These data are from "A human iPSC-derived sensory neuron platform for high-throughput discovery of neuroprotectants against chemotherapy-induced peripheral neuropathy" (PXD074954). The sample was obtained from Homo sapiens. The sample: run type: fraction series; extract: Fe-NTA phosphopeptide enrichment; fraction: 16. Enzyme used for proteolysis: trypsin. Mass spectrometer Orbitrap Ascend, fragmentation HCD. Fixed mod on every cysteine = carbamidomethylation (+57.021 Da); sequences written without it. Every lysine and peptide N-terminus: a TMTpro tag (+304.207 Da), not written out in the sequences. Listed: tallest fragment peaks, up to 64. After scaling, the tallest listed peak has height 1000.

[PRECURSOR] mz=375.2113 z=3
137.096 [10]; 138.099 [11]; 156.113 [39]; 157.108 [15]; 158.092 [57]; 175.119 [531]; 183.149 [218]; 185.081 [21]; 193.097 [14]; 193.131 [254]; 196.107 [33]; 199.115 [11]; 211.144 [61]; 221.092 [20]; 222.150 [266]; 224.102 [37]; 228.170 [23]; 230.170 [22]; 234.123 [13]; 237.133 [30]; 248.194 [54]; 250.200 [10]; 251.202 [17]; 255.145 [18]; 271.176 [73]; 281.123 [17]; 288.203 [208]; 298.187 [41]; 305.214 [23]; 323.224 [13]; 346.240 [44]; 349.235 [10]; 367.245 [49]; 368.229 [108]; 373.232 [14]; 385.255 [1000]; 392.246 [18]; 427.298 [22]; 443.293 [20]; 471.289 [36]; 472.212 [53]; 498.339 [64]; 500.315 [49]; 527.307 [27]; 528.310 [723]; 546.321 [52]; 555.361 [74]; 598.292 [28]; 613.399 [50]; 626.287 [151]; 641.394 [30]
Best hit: S(+79.97)PGLPIR
How sure: moderate, 75%
Alternatives: S(+79.97)PGLPLR - very low, 20%
The sequence fits with Ile and with Leu.
Observed mass: 1122.612 Da
Peaks accounted for, taking the likeliest candidate: y1-H2O = 157.108, y1-NH3 = 158.092, y1 = 175.119, internal LP-CO = 183.149, y3^2 = 193.131, internal LP = 211.144, y2-NH3 = 271.176, y2 = 288.203, tag ion = 305.214, y3-H2O = 367.245, y3-NH3 = 368.229, y3 = 385.255, b2-H3PO4 = 471.289, b1 = 472.212, y4 = 498.339, b3-H3PO4 = 528.310, y5 = 555.361, a3 = 598.292, b3 = 626.287, b4-H3PO4 = 641.394